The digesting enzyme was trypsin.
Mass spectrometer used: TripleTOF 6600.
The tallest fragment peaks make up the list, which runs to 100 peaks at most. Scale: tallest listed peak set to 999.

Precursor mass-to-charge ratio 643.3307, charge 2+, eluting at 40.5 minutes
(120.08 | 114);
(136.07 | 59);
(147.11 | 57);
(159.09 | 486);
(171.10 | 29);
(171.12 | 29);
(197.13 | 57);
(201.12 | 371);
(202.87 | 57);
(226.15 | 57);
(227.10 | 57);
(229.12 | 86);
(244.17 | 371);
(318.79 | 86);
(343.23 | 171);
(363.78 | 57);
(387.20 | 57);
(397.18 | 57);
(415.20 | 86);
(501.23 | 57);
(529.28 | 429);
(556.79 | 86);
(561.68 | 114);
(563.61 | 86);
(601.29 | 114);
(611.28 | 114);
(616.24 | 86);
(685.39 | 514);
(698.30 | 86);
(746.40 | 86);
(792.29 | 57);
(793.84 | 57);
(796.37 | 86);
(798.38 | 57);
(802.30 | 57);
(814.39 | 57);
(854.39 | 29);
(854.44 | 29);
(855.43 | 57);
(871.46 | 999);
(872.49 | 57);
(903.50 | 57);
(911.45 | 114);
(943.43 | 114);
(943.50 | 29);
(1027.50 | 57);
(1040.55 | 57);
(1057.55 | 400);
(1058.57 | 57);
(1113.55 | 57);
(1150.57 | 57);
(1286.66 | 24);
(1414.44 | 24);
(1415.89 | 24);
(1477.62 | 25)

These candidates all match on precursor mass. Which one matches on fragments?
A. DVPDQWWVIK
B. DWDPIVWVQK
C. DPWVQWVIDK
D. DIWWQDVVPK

D

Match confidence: 0.99
What each peak is: 871.46 = y7+, 685.39 = y6+, 159.09 = W immonium, 529.28 = y8++, 1057.55 = y8+, 201.12 = a2+, 244.17 = y2+, 343.23 = y3+, 943.43 = b7+, 601.29 = b4+, 229.12 = b2+, 415.20 = b3+, 147.11 = y1+, 387.20 = a3+, 397.18 = b3-H2O+, 854.44 = y7-NH3+